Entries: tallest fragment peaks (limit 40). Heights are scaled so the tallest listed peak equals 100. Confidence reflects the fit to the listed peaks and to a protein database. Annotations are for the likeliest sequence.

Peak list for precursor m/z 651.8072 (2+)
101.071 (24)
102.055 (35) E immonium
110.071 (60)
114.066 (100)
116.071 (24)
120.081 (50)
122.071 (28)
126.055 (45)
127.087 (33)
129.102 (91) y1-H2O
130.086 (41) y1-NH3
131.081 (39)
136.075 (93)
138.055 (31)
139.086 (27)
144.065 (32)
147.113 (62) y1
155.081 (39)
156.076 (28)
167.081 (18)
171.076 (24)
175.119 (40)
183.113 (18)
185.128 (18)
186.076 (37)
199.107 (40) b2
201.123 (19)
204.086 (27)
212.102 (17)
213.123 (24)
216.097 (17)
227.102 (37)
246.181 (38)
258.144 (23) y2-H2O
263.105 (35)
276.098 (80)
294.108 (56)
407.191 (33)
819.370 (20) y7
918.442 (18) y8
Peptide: TPE(+57.02)VDDEALEK
Posterior probability: 0.35
Not ruled out: nothing close
Observed mass: 1301.600 Da

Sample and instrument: Taxon: Rattus norvegicus. The sample: method: nanoLC-MS/MS, data-dependent acquisition, label-free. The protease used was trypsin.